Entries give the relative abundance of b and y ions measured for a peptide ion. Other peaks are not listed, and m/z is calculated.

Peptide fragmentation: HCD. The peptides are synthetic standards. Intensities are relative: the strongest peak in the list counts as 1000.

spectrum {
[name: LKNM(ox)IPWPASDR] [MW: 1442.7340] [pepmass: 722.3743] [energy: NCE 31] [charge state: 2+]
#m/z (Th);Int.;Annotation
175.119;83;y(1)+
242.186;69;b(2)+
356.229;36;b(3)+
377.178;9;y(3)+
414.704;7;y(7)++
448.215;6;y(4)+
503.265;72;b(4)+
545.268;159;y(5)+
616.349;88;b(5)+
665.832;70;y(11)++
731.347;40;y(6)+
828.400;1000;y(7)+
899.481;20;b(7)+
941.484;106;y(8)+
1088.519;38;y(9)+
1202.562;95;y(10)+
}

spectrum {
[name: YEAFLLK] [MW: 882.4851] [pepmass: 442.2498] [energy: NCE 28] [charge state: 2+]
#m/z (Th);Int.;Annotation
147.113;111;y(1)+
260.197;158;y(2)+
260.678;4;y(4)++
293.113;373;b(2)+
364.150;61;b(3)+
373.281;91;y(3)+
511.219;18;b(4)+
520.349;125;y(4)+
591.386;1000;y(5)+
624.303;15;b(5)+
720.429;546;y(6)+
737.387;4;b(6)+
}

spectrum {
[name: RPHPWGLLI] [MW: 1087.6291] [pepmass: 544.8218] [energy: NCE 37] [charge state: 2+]
#m/z (Th);Int.;Annotation
132.102;166;y(1)+
245.186;223;y(2)+
254.161;729;b(2)+
337.680;72;b(5)++
366.190;1000;b(6)++
391.220;391;b(3)+
422.732;126;b(7)++
488.273;22;b(4)+
674.352;78;b(5)+
731.374;878;b(6)+
844.458;692;b(7)+
957.542;77;b(8)+
}

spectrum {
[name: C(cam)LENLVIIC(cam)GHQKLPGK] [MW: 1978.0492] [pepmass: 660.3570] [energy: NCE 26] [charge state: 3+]
#m/z (Th);Int.;Annotation
147.113;115;y(1)+
204.134;33;y(2)+
274.122;255;b(2)+
301.187;325;y(3)+
403.165;91;b(3)+
512.771;55;y(9)++
569.313;108;y(10)++
625.856;278;y(11)++
630.292;191;b(5)+
675.390;399;y(12)++
731.932;154;y(13)++
788.953;392;y(14)++
842.444;36;b(7)+
853.475;1000;y(15)++
910.017;59;y(16)++
1024.536;38;y(9)+
}